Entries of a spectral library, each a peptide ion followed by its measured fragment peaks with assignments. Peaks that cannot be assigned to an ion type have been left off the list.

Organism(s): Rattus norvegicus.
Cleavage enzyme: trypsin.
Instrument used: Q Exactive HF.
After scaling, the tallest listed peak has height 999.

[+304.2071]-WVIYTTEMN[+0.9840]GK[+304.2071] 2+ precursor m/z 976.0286
<pre>
[508.342,999] [y2+]
[590.362,799] [b2+]
[491.294,701] [b1+]
[703.447,697] [b3+]
[623.369,454] [y3+]
[866.510,377] [b4+]
[1248.610,333] [y8+]
[1443.716,265] [b9+]
[305.214,258] [whole tag]
[451.320,252] [y1+]
[754.409,251] [y4+]
[1085.548,248] [y7+]
[1197.648,242] [b7+]
[463.299,232] [a1+]
[967.558,198] [b5+]
[984.499,194] [y6+]
[1361.695,186] [y9+]
[1460.765,136] [y10+]
[883.452,131] [y5+]
[1328.690,128] [b8+]
[562.367,115] [a2+]
[1179.637,107] [b7-H2O+]
[1050.597,87] [b6-H2O+]
[838.515,80] [a4+]
[675.451,73] [a3+]
[1068.606,67] [b6+]
[967.024,57] [p-H2O++]
[949.550,50] [b5-H2O+]
[1230.601,48] [y8-H2O+]
[136.076,48] [immonium Y]
[159.092,40] [immonium W]
[1169.656,31] [a7+]
[1067.534,25] [y7-H2O+]
[865.439,25] [y5-H2O+]
[1425.705,21] [b9-H2O+]
[1500.736,21] [b10+]
[606.341,20] [y3-NH3+]
[966.487,19] [y6-H2O+]
</pre>
Assignment confidence: near certain, 99%

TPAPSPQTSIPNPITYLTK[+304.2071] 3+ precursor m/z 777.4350
<pre>
[552.368,999] [y2+]
[980.505,859] [b10+]
[1191.600,699] [b12+]
[929.562,539] [y5+]
[451.320,525] [y1+]
[962.494,418] [b10-H2O+]
[212.103,414] [int PN]
[665.452,370] [y3+]
[294.181,301] [int PIT-H2O]
[828.515,295] [y4+]
[183.149,259] [int IP-CO]
[849.409,173] [b9-H2O+]
[1173.583,157] [b12-H2O+]
[312.192,129] [int PIT]
[136.076,117] [immonium Y]
[867.420,105] [b9+]
[1288.653,88] [b13+]
[237.123,85] [int TY-CO]
[911.551,80] [y5-H2O+]
[952.509,77] [a10+]
[211.144,66] [int IP]
[184.108,65] [int PN-CO]
[679.338,64] [b7+]
[1139.700,63] [y7+]
[1384.703,61] [b14-NH3+]
[309.156,59] [int PNP]
[327.166,53] [int PQT]
[780.390,52] [b8+]
[647.441,51] [y3-H2O+]
[305.214,50] [whole tag]
[199.108,49] [b2+]
[270.146,48] [b3+]
[265.118,48] [int TY]
[454.229,47] [b5+]
[422.240,46] [int IPNP]
[511.251,45] [int PSPQT]
[561.348,40] [y7-H2O++]
[810.502,38] [y4-H2O+]
[410.204,38] [int PSPQ]
[762.378,38] [b8-H2O+]
[1502.785,37] [b15+]
[226.119,36] [int PQ]
[1163.601,33] [a12+]
[215.139,32] [int IT]
[534.356,32] [y2-H2O+]
[527.281,28] [int PQTSI]
[578.294,28] [int PAPSPQ]
[1042.646,26] [y6+]
[523.288,26] [int PNPIT]
[1484.767,25] [b15-H2O+]
[325.187,20] [int IPN]
[171.113,17] [a2+]
</pre>
Assignment confidence: near certain, 99%

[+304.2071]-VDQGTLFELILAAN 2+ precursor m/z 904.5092
<pre>
[918.522,999] [b6+]
[1194.633,720] [b8+]
[900.511,642] [b6-H2O+]
[805.437,575] [b5+]
[1065.590,482] [b7+]
[787.427,407] [b5-H2O+]
[120.081,390] [immonium F]
[277.119,247] [int FE]
[1307.715,208] [b9+]
[390.202,112] [int LFE]
[305.215,78] [whole tag]
[704.390,66] [b4+]
[1176.622,62] [b8-H2O+]
[204.098,59] [y2+]
[519.309,55] [b2+]
[227.175,54] [int LI]
[1047.579,47] [b7-H2O+]
[261.160,47] [int LF]
[233.165,44] [int LF-CO]
[404.283,44] [b1+]
[647.368,41] [b3+]
[157.133,40] [int LA-CO]
[1420.798,40] [b10+]
[249.124,40] [int FE-CO]
[777.441,38] [a5+]
[185.129,37] [int LA]
[197.129,36] [int TL-H2O]
[199.181,36] [int LI-CO]
[215.139,32] [int TL]
[243.134,30] [int EL]
[187.071,23] [y2-NH3+]
[362.208,23] [int TLF]
</pre>
Assignment confidence: near certain, 99%